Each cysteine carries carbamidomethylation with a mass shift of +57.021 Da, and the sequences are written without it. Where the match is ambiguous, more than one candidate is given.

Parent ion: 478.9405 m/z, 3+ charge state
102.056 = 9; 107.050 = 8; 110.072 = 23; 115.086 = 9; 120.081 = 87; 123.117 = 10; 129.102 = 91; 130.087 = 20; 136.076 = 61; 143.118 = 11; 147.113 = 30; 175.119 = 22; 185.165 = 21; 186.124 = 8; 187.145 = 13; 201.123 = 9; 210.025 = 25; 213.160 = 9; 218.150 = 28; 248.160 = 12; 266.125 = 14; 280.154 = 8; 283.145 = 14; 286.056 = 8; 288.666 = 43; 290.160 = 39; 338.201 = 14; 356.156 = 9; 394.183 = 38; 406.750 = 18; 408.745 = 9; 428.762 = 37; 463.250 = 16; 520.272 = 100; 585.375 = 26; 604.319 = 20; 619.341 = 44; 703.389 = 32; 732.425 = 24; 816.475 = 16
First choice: AGHQPIVLVGGGTTK - high, 99%
Modified residues: none
Chemical formula: C63H107N19O19
Calculated monoisotopic mass: 1433.7991 Da
Error: +0.4 ppm
Share of listed intensity explained: 46%
Bond coverage: 9 of 14
Observed mass: 1433.800 Da
Order taken from the database: A1-H3, P5-I6, G11-T13
Assigned peaks: 110.072: Imm-H; 129.102: y1-H2O; 130.087: y1-NH3; 147.113: y1; 248.160: y2; 266.125: b3; 394.183: b4; 463.250: y5; 520.272: y6; 604.319: b6; 619.341: y7; 703.389: b7; 732.425: y8; 816.475: b8

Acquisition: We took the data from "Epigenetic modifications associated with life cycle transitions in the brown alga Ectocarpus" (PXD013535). The sample comes from Ectocarpus siliculosus. Experimental condition: strain: Ec32; material: histones from isolated nuclei; extract: acid-extracted histones, SDS-PAGE gel band, protease digest. Peptides were generated by digestion with trypsin. How were the spectra acquired? On Q Exactive HF-X, using HCD.